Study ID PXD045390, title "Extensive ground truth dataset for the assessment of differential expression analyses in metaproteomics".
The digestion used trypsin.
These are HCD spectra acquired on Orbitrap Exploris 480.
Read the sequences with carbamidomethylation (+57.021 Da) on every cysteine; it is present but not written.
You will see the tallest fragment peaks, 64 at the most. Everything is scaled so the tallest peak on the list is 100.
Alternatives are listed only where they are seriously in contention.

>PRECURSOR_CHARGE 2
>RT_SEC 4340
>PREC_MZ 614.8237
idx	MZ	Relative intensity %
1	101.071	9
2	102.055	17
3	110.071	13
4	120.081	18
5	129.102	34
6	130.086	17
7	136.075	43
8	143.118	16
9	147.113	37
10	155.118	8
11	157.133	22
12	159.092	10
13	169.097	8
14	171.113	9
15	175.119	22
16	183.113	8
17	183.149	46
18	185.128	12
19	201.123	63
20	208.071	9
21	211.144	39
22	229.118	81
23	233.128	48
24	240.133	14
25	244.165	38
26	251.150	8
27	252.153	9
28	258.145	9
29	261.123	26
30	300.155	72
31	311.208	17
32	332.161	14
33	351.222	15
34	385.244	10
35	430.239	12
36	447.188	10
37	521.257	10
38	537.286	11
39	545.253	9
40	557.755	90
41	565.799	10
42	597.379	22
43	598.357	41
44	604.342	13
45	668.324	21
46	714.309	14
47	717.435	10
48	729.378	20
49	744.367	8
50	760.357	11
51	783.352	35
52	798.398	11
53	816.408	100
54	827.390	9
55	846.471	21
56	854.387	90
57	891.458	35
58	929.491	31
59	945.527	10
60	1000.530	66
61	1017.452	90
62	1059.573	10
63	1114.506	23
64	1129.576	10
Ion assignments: 816.41 = y8, 229.12 = b2, 300.16 = b3, 1000.53 = y10, 201.12 = a2, 244.17 = y2, 147.11 = y1, 129.10 = y1-H2O, 929.49 = y9, 729.38 = y7, 102.06 = immonium E, 130.09 = y1-NH3, 798.40 = y8-H2O, 1129.58 = y11, 385.24 = internal-AISL, 545.25 = y5
Leading candidate: VEAISLADDAPK
Estimated confidence: firm
Modified residues: none; Molecular formula: C53H89N13O20; Calculated monoisotopic mass: 1227.6347 Da; Mass error: -1.5 ppm; Explained intensity: 37%; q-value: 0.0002; Measured neutral mass: 1227.633 Da
Further peaks fit a co-eluting peptide: LPYADFSSAEK (2+, m/z 614.30): 211.14 = b2, 521.26 = y5, 668.32 = y6, 783.35 = y7, 854.39 = y8, 1017.45 = y9, 1114.51 = y10